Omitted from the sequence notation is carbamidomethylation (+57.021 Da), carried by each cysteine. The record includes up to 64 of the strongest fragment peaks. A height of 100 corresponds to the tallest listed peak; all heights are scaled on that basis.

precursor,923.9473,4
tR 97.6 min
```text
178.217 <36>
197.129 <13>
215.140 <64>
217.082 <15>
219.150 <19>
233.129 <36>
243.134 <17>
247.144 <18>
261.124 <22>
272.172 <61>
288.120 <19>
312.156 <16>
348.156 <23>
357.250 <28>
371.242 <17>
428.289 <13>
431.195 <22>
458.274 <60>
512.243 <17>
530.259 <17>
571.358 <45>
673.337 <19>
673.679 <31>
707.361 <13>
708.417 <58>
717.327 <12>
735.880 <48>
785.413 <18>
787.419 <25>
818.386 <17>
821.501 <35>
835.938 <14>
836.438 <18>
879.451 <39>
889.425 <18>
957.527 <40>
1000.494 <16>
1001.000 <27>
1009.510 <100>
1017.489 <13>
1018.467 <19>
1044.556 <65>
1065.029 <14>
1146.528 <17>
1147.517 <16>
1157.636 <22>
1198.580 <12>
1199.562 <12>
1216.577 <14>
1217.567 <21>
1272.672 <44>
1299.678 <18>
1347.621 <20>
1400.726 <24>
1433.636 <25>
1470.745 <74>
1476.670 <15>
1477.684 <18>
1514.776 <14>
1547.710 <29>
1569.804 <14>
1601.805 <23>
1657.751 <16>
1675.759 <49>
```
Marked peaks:
m/z 197.13: int(VP)
m/z 215.14: a2+
m/z 217.08: int(SE)
m/z 233.13: int(PY-CO)
m/z 243.13: b2+
m/z 261.12: int(PY)
m/z 272.17: y2+
m/z 288.12: int(SEA)
m/z 312.16: b3-H2O+
m/z 348.16: int(PYS)
m/z 371.24: y3+
m/z 458.27: y4+
m/z 512.24: b5-H2O+
m/z 571.36: y5+
m/z 673.34: y18+++
m/z 707.36: y12++
m/z 708.42: y6+
m/z 735.88: y13++
m/z 785.41: y14++
m/z 821.50: y7+
m/z 835.94: y15++
m/z 836.44: y15++ iso1
m/z 879.45: y16++
m/z 1000.49: y18-H2O++
m/z 1001.00: y18-NH3++
m/z 1009.51: y18++
m/z 1065.03: y19-NH3++
m/z 1198.58: b11-H2O+
m/z 1199.56: b11-NH3+
m/z 1216.58: b11+
m/z 1299.68: y11+
m/z 1347.62: b12+
m/z 1470.75: y13+
m/z 1476.67: b13+
m/z 1477.68: b13+ iso1
m/z 1547.71: b14+
m/z 1569.80: y14+
m/z 1657.75: b15-H2O+
m/z 1675.76: b15+
Best candidate: ELSEAEQATRTMEAQPYSTVGNSNNYLHLSVPR (confident, 99%)
PTMs: none
Theoretical neutral mass: 3691.7537 Da
Precursor error: +1.7 ppm
Explained intensity: 65%
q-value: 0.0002
Stretches of unproven order: E1-L2, S3-T11, P16-Y17, S23-Y26, P32-R33
Likely co-fragmented peptide: VFSNGADLSGITEEAPLK (2+), giving b2+ 247.14, y3+ 357.25, y4+ 428.29, y7+ 787.42, y9+ 957.53, y10+ 1044.56, y11+ 1157.64, y12+ 1272.67, y14+ 1400.73, y15+ 1514.78, y16+ 1601.81

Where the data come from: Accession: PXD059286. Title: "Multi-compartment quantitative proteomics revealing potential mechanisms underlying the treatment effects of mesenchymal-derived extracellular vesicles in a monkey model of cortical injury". Sample from Macaca mulatta. Recorded for this sample: material: depleted plasma; health: cortical injury of primary motor cortex; time: 14 days after injury (before second infusion). Protease: trypsin. Tandem mass spectra were obtained on Orbitrap Fusion Lumos by means of HCD fragmentation.